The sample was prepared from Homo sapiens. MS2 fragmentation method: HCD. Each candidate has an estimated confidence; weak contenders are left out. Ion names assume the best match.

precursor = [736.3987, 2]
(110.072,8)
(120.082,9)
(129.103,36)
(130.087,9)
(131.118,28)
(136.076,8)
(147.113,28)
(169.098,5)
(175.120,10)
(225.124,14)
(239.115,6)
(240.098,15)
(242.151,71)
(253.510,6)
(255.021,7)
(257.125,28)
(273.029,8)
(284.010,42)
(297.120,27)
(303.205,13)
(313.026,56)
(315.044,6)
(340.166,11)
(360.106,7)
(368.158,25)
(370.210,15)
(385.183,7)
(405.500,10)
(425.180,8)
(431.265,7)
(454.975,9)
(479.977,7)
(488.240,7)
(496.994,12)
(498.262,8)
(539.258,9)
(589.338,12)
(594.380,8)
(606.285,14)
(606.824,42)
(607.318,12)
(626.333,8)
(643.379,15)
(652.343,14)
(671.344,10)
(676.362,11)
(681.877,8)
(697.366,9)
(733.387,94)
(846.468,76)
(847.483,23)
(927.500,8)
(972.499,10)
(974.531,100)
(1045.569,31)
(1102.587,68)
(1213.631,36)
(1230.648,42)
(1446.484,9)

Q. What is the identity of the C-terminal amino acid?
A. Lysine [K].

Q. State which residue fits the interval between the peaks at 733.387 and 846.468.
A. The distance between the peaks is 113.081, which fits the residue mass of leucine or isoleucine (L/I), 113.084.

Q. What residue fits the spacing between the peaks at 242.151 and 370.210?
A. gap=128.059; residue=glutamine (Q); residue mass=128.059

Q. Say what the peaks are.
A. [(147.113, "y1 +K"), (303.205, "y3 +GV"), (431.265, "y4 +Q"), (589.338, "y6 +SA"), (676.362, "y7 +S"), (733.387, "y8 +G"), (846.468, "y9 +L"), (974.531, "y11 +GA"), (1045.569, "y12 +A"), (1102.587, "y13 +G"), (1230.648, "y14 +Q"), (242.151, "b2 +LQ"), (370.210, "b3 +Q"), (498.262, "b5 +GA"), (626.333, "b7 +GA"), (129.103, "y1-H2O"), (130.087, "y1-NH3"), (1213.631, "y14-NH3"), (606.824, "y14-H2O^2"), (607.318, "y14-NH3^2"), (671.344, "y15-NH3^2"), (225.124, "b2-NH3"), (257.125, "QQ internal"), (385.183, "QQGA internal")]

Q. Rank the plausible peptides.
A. LQQGAGALGSSAQGVK
Estimated probability: 0.99

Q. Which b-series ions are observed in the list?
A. b2, b3, b5 and b7.

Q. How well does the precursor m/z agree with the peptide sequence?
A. The expected m/z is 736.3968, making the error +2.6 ppm.